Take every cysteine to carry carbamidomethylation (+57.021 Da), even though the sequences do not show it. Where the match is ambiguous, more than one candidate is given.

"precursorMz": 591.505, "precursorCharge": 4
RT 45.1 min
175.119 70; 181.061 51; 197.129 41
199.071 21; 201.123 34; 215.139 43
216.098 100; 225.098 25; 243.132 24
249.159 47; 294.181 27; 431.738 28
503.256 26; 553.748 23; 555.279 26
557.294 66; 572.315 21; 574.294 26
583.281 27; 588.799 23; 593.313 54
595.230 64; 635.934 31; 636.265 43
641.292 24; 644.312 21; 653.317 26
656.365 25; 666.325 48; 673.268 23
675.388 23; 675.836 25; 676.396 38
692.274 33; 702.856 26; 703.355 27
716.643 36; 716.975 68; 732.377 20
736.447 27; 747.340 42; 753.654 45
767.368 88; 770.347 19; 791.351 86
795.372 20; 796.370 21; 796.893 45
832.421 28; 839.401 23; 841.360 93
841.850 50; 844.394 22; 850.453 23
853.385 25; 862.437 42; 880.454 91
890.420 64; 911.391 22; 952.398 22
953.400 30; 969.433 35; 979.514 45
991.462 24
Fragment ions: y2 +FK = 294.181, y4 +EW[+31.9898] = 641.292, y5 +E = 770.347, y7 +QA = 969.433, y8++ +H = 553.748, y15++ = 953.400, y15+++ = 635.934, y17+++ +LE = 716.643, b2 +SQ = 216.098, y7-NH3 = 952.398, b2-NH3 = 199.071, y15+++ 13C = 636.265, y17+++ 13C = 716.975
Proposed sequence: SQLESHSDQNMHQAEEW[+31.9898]FK (confidence 0.40); something unlisted (confidence 0.60)
Measured neutral mass: 2361.991 Da

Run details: The study covers Homo sapiens and Mus musculus. Sample conditions: strain: hiPSC-derived induced neurons; material: induced neurons; time: 3 weeks; extract: postsynaptic density fraction. Digestion enzyme: trypsin. The instrument was Q Exactive, and the fragmentation method was HCD.